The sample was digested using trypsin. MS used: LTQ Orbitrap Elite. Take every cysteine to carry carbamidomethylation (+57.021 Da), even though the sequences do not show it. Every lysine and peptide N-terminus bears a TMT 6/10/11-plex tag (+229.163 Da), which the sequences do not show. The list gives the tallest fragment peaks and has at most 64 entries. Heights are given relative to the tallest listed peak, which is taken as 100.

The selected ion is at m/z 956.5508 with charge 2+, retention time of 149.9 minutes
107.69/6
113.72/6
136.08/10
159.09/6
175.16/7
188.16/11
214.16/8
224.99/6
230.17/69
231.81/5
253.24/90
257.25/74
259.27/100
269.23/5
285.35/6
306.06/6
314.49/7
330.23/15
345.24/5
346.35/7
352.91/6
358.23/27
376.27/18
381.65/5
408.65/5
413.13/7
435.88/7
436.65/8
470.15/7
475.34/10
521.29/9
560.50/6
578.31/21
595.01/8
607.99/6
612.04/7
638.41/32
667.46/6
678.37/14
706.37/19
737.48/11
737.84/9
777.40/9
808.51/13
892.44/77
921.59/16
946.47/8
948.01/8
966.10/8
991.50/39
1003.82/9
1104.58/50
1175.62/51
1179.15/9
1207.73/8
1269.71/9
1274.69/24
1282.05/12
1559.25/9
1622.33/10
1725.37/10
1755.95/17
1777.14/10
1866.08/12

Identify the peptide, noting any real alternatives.
QYGQADVLAVYVK
Estimated probability: 99%

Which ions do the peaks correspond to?
| m/z | ion |
|---|---|
| 136.08 | Imm-Y |
| 230.17 | whole tag |
| 330.23 | a1 |
| 358.23 | b1 |
| 376.27 | y1 |
| 475.34 | y2 |
| 521.29 | b2 |
| 578.31 | b3 |
| 638.41 | y3 |
| 678.37 | a4 |
| 706.37 | b4 |
| 737.48 | y4 |
| 777.40 | b5 |
| 808.51 | y5 |
| 892.44 | b6 |
| 921.59 | y6 |
| 991.50 | b7 |
| 1104.58 | b8 |
| 1175.62 | b9 |
| 1274.69 | b10 |

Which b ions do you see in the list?
b1, b2, b3, b4, b5, b6, b7, b8, b9 and b10.

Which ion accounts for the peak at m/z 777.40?
m/z 777.40 is assigned as b5, that is, the first 5 residues (QYGQA), charge 1+.

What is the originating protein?
Uncharacterized protein (MGAL_10B057428, A0A8B6DPA5), residues 217 to 229.

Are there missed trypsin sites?
The peptide contains none.